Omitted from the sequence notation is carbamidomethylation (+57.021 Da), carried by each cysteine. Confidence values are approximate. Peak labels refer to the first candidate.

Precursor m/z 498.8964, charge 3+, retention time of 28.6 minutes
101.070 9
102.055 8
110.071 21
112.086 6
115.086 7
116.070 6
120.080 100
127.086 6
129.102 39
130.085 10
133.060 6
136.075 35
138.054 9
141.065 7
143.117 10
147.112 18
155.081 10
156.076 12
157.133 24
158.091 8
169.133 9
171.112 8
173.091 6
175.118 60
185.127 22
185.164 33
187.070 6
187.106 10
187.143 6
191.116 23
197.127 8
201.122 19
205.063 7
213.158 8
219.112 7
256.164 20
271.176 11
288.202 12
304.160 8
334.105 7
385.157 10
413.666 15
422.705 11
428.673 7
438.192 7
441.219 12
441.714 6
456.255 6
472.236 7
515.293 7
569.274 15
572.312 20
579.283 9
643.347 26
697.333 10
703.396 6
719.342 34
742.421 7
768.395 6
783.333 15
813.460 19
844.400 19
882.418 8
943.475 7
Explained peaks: 175.118 = y_1; 304.160 = y_2; 441.219 = y_3; 569.274 = y_4; 697.333 = y_5; 844.400 = y_6; 422.705 = y_6^2; 943.475 = y_7; 472.236 = y_7^2; 219.112 = b_2; 158.091 = y_1-17; 191.116 = a_2; 334.105 = internal M[+15.9949]GE; 101.070 = immonium Q; 102.055 = immonium E; 110.071 = immonium H; 112.086 = immonium R-17; 120.080 = immonium F
Top hit: FAM[+15.9949]GEVFQQHER
Reliability: near certain
Modifications: oxidation on M3 | Elemental formula: C65H95N19O20S | Explained intensity: 36% | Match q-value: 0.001

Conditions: Protease: trypsin. Spectra from Q Exactive HF-X.